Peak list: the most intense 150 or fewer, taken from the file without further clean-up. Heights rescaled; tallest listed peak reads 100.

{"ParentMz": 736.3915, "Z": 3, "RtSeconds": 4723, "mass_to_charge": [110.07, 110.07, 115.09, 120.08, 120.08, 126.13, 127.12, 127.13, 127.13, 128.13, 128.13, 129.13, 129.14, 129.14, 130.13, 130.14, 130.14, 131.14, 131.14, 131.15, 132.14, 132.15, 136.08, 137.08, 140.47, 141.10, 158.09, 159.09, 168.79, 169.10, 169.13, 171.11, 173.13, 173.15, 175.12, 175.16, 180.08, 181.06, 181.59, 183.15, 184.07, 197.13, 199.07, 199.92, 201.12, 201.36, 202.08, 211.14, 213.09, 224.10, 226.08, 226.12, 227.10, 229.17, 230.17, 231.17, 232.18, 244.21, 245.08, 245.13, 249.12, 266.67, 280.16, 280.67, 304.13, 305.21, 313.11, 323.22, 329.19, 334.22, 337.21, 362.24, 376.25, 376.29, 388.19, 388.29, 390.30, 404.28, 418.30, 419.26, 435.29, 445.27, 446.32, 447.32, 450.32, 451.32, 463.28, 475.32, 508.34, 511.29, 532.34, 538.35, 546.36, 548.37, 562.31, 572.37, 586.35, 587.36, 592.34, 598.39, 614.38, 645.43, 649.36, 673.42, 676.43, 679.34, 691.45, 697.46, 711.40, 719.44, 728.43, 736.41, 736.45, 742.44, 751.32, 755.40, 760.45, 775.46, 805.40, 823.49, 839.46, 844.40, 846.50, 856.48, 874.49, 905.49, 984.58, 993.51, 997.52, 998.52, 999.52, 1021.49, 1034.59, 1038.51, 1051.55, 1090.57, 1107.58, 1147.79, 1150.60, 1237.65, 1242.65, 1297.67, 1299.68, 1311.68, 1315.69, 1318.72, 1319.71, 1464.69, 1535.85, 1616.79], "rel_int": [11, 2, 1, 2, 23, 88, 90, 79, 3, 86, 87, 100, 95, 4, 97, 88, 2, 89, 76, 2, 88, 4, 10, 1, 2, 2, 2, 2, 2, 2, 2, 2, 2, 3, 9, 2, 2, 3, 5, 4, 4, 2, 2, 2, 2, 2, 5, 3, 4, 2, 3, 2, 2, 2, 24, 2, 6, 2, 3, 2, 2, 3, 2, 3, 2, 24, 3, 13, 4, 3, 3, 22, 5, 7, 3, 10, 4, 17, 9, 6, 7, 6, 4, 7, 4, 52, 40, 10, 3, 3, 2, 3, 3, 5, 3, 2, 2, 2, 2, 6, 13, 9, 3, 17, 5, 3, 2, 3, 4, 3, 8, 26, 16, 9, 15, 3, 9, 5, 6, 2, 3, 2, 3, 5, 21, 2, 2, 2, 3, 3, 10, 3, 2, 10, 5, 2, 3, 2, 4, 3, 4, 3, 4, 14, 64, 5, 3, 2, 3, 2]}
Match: (tmtpro)-GTPLSNFESNQNYK(tmtpro) (99%)
Molecular formula: C85[13C]14H153N21[15N]4O31
Calculated monoisotopic mass: 2206.1515 Da
Explained intensity: 72%
Bonds covered: 11 of 13
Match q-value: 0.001
Protein match: Isoleucine--tRNA ligase, cytoplasmic (Iars1, Q8BU30)
Species: Mus musculus
Stretches of unproven order: P3-L4, F7-E8
Fragment annotation:
120.08: imm F
126.13: tag reporter
127.12: tag reporter
127.13: tag reporter
127.13: tag reporter
128.13: tag reporter
128.13: tag reporter
129.13: tag reporter
129.14: tag reporter
129.14: tag reporter
130.13: tag reporter
130.14: tag reporter
130.14: tag reporter
131.14: tag reporter
131.14: tag reporter
131.15: tag reporter
132.14: tag reporter
132.15: tag reporter
136.08: imm Y
137.08: imm Y 13C
305.21: whole tag
362.24: b1
435.29: a2
445.27: b2-H2O
451.32: y1
463.28: b2
532.34: a3
614.38: y2
645.43: a4
673.42: b4
711.40: y3-NH3
728.43: y3
742.44: b5-H2O
760.45: b5
839.46: y4-NH3
846.50: a6
856.48: y4
874.49: b6
1150.60: b8
1237.65: b9

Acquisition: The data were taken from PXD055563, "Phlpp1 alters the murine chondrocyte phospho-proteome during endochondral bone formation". This one is from Mus musculus. The sample: material: chondrocytes; extract: total protein (unenriched); fraction: 07. enzyme=trypsin. Run on Orbitrap Fusion Lumos.